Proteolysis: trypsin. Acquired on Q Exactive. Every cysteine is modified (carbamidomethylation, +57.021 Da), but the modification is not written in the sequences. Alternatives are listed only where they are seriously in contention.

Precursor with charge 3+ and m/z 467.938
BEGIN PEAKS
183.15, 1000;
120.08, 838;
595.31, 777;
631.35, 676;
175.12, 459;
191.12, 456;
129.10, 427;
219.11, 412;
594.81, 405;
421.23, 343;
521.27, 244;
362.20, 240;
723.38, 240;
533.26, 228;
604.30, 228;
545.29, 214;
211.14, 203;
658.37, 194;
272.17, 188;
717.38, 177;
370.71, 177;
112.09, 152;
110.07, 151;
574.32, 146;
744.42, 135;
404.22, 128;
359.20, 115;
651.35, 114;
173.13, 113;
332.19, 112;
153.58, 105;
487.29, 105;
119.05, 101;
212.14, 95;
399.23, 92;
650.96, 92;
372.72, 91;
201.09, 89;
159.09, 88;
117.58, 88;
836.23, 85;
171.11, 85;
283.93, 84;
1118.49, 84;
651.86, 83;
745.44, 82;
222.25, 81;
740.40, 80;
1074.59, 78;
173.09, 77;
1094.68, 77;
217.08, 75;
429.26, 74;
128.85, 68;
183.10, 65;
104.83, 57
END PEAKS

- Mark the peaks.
  175.12 is y1; 272.17 is y2; 487.29 is y4; 574.32 is y5; 631.35 is y6; 744.42 is y7; 372.72 is y7^2; 429.26 is y8^2; 545.29 is b5; 658.37 is b6; 399.23 is b4-NH3; 112.09 is R-NH3 immonium

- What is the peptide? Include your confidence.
  #1 KSISEILGSSKPR 99%

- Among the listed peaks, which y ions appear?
  y1, y2, y4, y5, y6, y7 and y8.